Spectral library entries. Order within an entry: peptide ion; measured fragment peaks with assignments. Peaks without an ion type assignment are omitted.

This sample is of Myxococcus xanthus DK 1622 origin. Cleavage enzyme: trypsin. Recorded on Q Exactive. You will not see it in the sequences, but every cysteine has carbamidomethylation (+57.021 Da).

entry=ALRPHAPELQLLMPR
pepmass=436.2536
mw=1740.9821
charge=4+
Peak m/z|Abund|annotation
157.134|16|a(2)
175.119|77|y(1)
185.129|14|b(2)
227.103|30|int PE
255.145|40|y(2)-17
272.172|83|y(2)
323.693|15|b(6)^2
340.187|24|int PEL
403.212|100|y(3)
493.283|52|b(9)^2
516.296|89|y(4)
557.312|62|b(10)^2
575.340|24|b(5)
618.384|18|a(6)
629.381|42|y(5)
646.378|85|b(6)
872.472|21|b(8)
985.559|16|b(9)
//
Match confidence: 99%

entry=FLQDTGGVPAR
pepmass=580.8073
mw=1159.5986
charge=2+
Peak m/z|Abund|annotation
84.045|24|imm(Q-17)
86.097|67|imm(L/I)
101.072|47|imm(Q)
120.081|100|imm(F)
129.103|11|int GV-28
141.102|10|int PA-28
157.097|36|int GV
169.097|11|int PA
175.119|21|y(1)
233.165|93|a(2)
244.093|14|int QD
261.160|23|b(2)
326.182|17|y(3)-17
343.209|49|y(3)
441.725|29|y(9)-18^2
499.299|11|y(5)
556.321|42|y(6)
657.368|48|y(7)
772.394|58|y(8)
883.431|19|y(9)-17
900.451|56|y(9)
//
Match confidence: 99%

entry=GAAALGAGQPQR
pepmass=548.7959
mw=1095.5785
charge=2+
Peak m/z|Abund|annotation
84.045|26|imm(Q-17)
86.097|72|imm(L/I)
101.071|43|a(2)
112.087|11|imm(R-17)
129.066|28|b(2)
175.119|100|y(1)
200.102|53|b(3)
242.149|9|int ALG
271.140|36|b(4)
383.206|10|y(3)-17
585.313|12|y(5)
713.370|84|y(7)
826.450|27|y(8)
//
Match confidence: 99%